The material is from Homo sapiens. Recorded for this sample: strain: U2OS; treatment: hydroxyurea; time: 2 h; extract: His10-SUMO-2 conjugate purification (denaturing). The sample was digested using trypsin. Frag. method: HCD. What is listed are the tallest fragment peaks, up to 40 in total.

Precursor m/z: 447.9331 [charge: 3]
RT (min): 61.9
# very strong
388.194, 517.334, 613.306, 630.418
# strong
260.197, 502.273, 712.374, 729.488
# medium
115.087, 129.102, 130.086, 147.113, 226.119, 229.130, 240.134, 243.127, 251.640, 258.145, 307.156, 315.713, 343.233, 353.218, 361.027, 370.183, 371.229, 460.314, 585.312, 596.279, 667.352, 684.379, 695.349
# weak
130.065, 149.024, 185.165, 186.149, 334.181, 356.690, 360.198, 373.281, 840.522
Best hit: [Carbamyl]-RTSPQVLGSILK
ID confidence: near certain
Calculated mass: 1340.7776 Da; Mass error: -0.1 ppm; Intensity explained: 82%; Bonds covered: 9 of 11; Species: Homo sapiens; Measured neutral mass: 1340.777 Da
Fragment matches: b5+ 613.306, y5+ 517.334, y6+ 630.418, b3+ 388.194, b6+ 712.374, y7+ 729.488, y2+ 260.197, a6+ 684.379, internal LGS 258.145, internal LGS-H2O 240.134, y1+ 147.113, internal PQ 226.119, b5++ 307.156, internal LGSI 371.229, y1-H2O+ 129.102, b6-NH3+ 695.349, a5+ 585.312, y4+ 460.314, b3-H2O+ 370.183, b4++ 243.127, y1-NH3+ 130.086, b5-NH3+ 596.279, y6++ 315.713, y3+ 373.281, y8-NH3+ 840.522, a3+ 360.198, b6++ 356.690